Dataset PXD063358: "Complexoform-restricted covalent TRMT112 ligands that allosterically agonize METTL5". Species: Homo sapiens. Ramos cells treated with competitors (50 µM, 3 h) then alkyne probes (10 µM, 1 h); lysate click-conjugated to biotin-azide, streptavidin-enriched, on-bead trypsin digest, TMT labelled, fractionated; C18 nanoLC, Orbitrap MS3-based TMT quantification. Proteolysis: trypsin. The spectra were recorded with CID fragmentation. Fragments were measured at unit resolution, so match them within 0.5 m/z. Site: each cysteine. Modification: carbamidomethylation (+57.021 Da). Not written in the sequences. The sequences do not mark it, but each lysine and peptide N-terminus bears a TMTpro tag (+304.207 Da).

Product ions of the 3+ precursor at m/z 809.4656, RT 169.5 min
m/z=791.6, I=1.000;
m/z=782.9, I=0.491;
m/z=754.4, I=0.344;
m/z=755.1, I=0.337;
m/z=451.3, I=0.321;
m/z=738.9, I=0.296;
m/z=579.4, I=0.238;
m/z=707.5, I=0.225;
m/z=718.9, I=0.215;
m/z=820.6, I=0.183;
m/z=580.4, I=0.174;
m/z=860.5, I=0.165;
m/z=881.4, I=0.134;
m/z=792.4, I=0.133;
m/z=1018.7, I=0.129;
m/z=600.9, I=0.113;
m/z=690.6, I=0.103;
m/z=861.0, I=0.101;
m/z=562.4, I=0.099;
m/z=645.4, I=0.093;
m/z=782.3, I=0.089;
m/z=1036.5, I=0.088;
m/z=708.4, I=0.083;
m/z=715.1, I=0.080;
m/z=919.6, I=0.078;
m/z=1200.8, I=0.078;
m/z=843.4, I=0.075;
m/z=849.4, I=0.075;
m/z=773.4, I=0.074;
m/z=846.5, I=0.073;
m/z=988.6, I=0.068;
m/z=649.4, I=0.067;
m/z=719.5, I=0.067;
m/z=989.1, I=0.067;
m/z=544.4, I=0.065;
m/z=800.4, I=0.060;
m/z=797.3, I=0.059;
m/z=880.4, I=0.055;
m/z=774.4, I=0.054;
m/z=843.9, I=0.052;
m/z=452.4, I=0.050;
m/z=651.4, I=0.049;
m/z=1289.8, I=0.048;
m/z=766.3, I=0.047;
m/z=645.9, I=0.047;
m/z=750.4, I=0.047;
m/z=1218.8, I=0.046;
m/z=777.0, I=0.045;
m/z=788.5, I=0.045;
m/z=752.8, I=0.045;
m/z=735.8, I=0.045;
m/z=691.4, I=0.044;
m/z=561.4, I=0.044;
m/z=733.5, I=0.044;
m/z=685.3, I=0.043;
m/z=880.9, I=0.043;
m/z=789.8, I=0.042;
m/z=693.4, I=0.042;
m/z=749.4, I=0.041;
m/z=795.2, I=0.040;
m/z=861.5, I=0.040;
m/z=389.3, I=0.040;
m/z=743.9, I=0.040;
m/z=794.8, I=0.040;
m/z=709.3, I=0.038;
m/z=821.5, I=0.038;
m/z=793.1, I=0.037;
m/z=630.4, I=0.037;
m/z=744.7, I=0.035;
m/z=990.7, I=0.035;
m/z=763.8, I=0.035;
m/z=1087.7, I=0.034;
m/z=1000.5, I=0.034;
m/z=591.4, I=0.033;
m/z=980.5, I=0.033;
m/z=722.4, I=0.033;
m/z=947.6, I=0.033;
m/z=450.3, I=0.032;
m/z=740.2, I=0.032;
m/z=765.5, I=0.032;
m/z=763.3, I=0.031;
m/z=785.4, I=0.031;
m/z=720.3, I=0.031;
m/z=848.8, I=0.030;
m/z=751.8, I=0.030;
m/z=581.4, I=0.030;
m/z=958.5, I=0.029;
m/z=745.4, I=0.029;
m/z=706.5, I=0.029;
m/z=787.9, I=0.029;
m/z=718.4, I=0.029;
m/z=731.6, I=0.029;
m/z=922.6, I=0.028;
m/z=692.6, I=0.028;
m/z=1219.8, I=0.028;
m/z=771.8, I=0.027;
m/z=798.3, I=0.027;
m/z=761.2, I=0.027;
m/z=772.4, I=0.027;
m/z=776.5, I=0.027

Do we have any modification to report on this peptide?
Yes, namely oxidation on M11.

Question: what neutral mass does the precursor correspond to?
Mass (neutral) 2425.375 Da, computed as (m/z − 1.00728) × 3.

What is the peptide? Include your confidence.
ALEDITASIAM(+15.99)AVIQQK [0.99]

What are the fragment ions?
451.3 y1, 452.4 y1 13C, 562.4 y2-NH3, 579.4 y2, 600.9 b9-H2O^2+, 645.4 b10^2+, 707.5 y3, 708.4 y3 13C, 718.9 b11^2+, 733.5 b4, 754.4 b12^2+, 820.6 y4, 821.5 y4 13C, 846.5 b5, 860.5 b14^2+, 919.6 y5, 947.6 b6, 1018.7 b7, 1218.8 b9, 1219.8 b9 13C, 1289.8 b10

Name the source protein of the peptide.
Gem-associated protein 4 (GEMIN4, P57678), residues 398 to 414.

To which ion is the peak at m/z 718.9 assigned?
The ion at m/z 718.9 is b11^2+, corresponding to the first 11 residues (ALEDITASIAM), charge 2+.

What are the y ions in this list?
y1, y2, y3, y4 and y5.